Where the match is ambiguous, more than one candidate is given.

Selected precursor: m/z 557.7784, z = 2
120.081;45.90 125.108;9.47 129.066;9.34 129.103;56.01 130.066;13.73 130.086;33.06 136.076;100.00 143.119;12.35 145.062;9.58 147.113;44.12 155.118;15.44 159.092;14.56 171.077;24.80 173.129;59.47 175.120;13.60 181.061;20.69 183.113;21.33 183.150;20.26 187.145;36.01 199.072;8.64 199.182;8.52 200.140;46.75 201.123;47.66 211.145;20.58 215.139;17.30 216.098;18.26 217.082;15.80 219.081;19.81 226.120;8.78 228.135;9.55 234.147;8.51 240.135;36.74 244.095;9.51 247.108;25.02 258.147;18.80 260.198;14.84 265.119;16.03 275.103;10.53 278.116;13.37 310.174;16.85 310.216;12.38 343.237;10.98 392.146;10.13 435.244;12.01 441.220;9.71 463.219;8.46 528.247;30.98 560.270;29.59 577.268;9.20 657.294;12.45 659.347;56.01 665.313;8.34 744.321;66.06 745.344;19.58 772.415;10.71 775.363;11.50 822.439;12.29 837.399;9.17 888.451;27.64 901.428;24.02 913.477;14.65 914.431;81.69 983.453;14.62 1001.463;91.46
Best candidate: LSGLSESMYK
Match probability: 99%
Modifications: none | Chemical formula: C48H79N11O17S | Backbone bonds with an ion: 9 of 9 | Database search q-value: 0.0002 | Neutral mass: 1113.542 Da | Residues whose order the peaks leave open: none
Peak assignments:
120.081;45.90(none) 125.108;9.47(none) 129.066;9.34(none) 129.103;56.01(y1-H2O) 130.066;13.73(none) 130.086;33.06(y1-NH3) 136.076;100.00(Y immonium) 143.119;12.35(none) 145.062;9.58(int SG) 147.113;44.12(y1) 155.118;15.44(none) 159.092;14.56(none) 171.077;24.80(none) 173.129;59.47(a2) 175.120;13.60(none) 181.061;20.69(none) 183.113;21.33(b2-H2O) 183.150;20.26(none) 187.145;36.01(none) 199.072;8.64(int SE-H2O) 199.182;8.52(none) 200.140;46.75(none) 201.123;47.66(b2) 211.145;20.58(none) 215.139;17.30(none) 216.098;18.26(none) 217.082;15.80(int SE) 219.081;19.81(int SM) 226.120;8.78(none) 228.135;9.55(none) 234.147;8.51(none) 240.135;36.74(b3-H2O) 244.095;9.51(none) 247.108;25.02(none) 258.147;18.80(b3) 260.198;14.84(none) 265.119;16.03(none) 275.103;10.53(none) 278.116;13.37(none) 310.174;16.85(y2) 310.216;12.38(none) 343.237;10.98(none) 392.146;10.13(none) 435.244;12.01(none) 441.220;9.71(y3) 463.219;8.46(none) 528.247;30.98(y4) 560.270;29.59(none) 577.268;9.20(none) 657.294;12.45(y5) 659.347;56.01(none) 665.313;8.34(none) 744.321;66.06(y6) 745.344;19.58(none) 772.415;10.71(none) 775.363;11.50(none) 822.439;12.29(none) 837.399;9.17(none) 888.451;27.64(none) 901.428;24.02(none) 913.477;14.65(none) 914.431;81.69(y8) 983.453;14.62(y9-H2O) 1001.463;91.46(y9)

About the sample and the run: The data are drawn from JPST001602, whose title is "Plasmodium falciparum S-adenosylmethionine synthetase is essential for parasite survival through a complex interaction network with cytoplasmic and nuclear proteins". Sample conditions: organism: Plasmodium falciparum; strain: NF54; extract: streptavidin pull-down of biotinylated proteins; method: nanoLC-MS/MS Orbitrap Exploris 480 DDA positive mode. Protease for the digest: trypsin. Tandem mass spectra were obtained by HCD.